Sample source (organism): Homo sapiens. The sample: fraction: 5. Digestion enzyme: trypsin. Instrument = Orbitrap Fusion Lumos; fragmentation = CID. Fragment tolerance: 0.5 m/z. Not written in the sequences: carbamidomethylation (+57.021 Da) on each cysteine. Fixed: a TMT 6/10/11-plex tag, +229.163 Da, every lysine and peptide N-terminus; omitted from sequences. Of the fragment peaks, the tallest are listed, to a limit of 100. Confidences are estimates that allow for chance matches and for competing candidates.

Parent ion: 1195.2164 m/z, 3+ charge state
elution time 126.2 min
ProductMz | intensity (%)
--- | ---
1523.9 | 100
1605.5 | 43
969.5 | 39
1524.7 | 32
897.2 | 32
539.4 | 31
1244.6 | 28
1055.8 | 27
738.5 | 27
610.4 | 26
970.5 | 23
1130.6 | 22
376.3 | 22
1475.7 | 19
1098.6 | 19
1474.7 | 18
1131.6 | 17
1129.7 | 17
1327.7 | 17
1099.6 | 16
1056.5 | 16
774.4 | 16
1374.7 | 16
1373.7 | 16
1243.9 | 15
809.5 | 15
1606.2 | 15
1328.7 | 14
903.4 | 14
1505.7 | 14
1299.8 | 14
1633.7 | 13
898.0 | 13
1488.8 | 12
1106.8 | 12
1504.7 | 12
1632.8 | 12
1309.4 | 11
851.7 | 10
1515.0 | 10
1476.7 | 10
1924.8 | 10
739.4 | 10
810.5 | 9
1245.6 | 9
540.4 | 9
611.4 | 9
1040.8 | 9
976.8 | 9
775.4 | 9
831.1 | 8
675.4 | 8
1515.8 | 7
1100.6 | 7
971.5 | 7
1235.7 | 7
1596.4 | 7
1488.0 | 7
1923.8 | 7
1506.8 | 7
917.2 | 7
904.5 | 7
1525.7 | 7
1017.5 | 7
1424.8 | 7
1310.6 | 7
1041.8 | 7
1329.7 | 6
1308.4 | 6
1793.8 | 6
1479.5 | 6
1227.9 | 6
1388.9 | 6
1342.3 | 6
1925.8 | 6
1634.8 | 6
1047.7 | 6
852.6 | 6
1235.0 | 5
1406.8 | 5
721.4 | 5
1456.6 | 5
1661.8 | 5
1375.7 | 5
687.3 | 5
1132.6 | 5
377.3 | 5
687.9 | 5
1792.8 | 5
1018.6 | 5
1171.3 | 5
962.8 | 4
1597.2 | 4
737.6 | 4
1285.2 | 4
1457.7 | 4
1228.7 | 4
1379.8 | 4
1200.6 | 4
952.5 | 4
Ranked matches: {"EGTSAVENLNEMQCMWFQTECAQAYK": "99%"}
Calculated mass: 3582.6293 Da | Bonds covered: 20 of 25 | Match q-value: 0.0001 | Species: Homo sapiens | Residues the ladder does not order: E1-A5, Q18-T19
Peak assignments: 376.3 y1 +K; 539.4 y2 +Y; 610.4 y3 +A; 738.5 y4 +Q; 809.5 y5 +A; 969.5 y6 +C; 1098.6 y7 +E; 1327.7 y9 +QT; 1474.7 y10 +F; 831.1 y11²⁺ +W; 976.8 y13²⁺ +CM; 1040.8 y14²⁺ +Q; 675.4 b5; 774.4 b6 +V; 903.4 b7 +E; 1017.5 b8 +N; 1130.6 b9 +L; 1244.6 b10 +N; 1373.7 b11 +E; 1504.7 b12 +M; 1632.8 b13 +Q; 1792.8 b14 +C; 897.2 b14²⁺; 1923.8 b15 +M; 1055.8 b16²⁺ +W; 1243.9 b19²⁺ +FQT; 721.4 y4-NH3; 952.5 y6-NH3; 377.3 y1+i; 540.4 y2+i; 611.4 y3+i; 739.4 y4+i; 775.4 b6+i; 810.5 y5+i; 904.5 b7+i; 970.5 y6+i; 1018.6 b8+i; 1099.6 y7+i; 1131.6 b9+i; 1245.6 b10+i; 1328.7 y9+i; 1374.7 b11+i; 1475.7 y10+i; 1505.7 b12+i; 1633.7 b13+i; 1793.8 b14+i; 1924.8 b15+i